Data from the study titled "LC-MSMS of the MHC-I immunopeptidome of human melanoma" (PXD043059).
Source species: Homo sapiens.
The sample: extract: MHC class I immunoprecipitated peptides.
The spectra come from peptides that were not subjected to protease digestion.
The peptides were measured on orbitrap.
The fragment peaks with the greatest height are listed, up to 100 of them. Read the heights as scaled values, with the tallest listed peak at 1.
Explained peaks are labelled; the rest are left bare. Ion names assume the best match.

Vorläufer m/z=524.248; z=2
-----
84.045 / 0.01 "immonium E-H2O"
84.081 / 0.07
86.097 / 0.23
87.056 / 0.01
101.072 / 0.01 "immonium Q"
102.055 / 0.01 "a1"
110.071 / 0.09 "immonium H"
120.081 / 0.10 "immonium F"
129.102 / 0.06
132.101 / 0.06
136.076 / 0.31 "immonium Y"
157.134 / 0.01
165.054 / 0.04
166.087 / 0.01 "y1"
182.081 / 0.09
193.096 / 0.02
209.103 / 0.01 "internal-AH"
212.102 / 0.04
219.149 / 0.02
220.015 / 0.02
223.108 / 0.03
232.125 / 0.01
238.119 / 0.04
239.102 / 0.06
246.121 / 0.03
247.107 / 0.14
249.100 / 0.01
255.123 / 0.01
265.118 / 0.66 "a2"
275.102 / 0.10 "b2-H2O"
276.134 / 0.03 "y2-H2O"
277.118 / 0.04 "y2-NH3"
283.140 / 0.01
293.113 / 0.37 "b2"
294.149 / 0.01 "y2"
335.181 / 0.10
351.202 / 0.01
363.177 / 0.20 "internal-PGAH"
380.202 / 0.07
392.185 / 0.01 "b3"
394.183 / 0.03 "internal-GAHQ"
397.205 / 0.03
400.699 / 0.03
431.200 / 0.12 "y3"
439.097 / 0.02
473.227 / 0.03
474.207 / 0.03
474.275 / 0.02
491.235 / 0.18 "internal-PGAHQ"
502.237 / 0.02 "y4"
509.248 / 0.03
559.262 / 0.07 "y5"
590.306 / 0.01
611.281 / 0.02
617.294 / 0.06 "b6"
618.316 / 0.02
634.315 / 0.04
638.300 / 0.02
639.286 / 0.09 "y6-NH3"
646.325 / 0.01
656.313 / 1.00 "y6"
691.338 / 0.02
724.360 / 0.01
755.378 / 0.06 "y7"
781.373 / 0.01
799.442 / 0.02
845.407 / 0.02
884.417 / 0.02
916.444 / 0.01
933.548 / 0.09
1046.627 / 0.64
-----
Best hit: EYVPGAHQF 99%
PTMs: none
Chemical formula: C49H66N12O14
Share of listed intensity explained: 60%
Bond coverage: 7 of 8
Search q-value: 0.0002
Protein match: Laminin subunit alpha-1 (LAMA1, P25391)
Residues: 2708-2716
Species: Homo sapiens
Neutral mass: 1046.481 Da
Order not shown by the fragments: E1-Y2